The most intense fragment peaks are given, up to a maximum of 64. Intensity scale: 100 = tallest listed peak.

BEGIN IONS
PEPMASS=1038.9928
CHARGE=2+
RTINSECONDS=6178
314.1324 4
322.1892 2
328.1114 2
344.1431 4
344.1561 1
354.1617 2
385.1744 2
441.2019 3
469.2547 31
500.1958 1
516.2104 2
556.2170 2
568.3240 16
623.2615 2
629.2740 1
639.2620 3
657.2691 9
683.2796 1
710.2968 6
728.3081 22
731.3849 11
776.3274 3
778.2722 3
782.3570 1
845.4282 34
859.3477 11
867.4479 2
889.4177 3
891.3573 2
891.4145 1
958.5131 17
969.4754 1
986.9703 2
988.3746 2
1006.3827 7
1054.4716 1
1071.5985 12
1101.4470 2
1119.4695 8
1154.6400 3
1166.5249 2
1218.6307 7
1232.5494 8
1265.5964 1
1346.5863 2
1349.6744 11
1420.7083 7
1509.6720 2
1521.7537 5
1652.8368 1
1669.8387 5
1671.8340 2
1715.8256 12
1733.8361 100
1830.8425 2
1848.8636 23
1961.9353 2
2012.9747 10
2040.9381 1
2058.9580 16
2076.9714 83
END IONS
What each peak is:
- 314.1324: PDT internal
- 322.1892: y(2)
- 328.1114: DPD internal
- 344.1431: b(3)
- 441.2019: b(4)
- 469.2547: y(3)
- 516.2104: PDTAM internal
- 568.3240: y(4)
- 629.2740: a(6)
- 639.2620: b(6)-H2O
- 657.2691: b(6)
- 710.2968: b(7)-H2O
- 728.3081: b(7)
- 731.3849: y(5)
- 845.4282: y(6)
- 859.3477: b(8)
- 958.5131: y(7)
- 988.3746: b(9)-H2O
- 1006.3827: b(9)
- 1071.5985: y(8)
- 1101.4470: b(10)-H2O
- 1119.4695: b(10)
- 1154.6400: y(9)-CH4SO
- 1218.6307: y(9)
- 1232.5494: b(11)
- 1346.5863: b(12)
- 1349.6744: y(10)
- 1420.7083: y(11)
- 1521.7537: y(12)
- 1669.8387: y(14)-CH4SO
- 1715.8256: y(14)-H2O
- 1733.8361: y(14)
- 1830.8425: y(15)-H2O
- 1848.8636: y(15)
- 1961.9353: y(16)
- 2076.9714: prec
Putative peptide: DLDPDTAMM[+15.9949]LINYVFFR
How sure: 0.99
PTMs: oxidation on M9; Theoretical neutral mass: 2075.9696 Da; Mass error: +0.7 ppm; Bonds covered: 15 of 16; Protein match: Alpha-1-antiproteinase-like protein (antiprot1, A0A8C7PFG9); Protein positions: 219-235; Measured neutral mass: 2075.971 Da; Order not shown by the fragments: F16-R17

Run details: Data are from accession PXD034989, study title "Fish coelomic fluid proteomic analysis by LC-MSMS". The proteins had been digested by trypsin. Run on timsTOF Pro.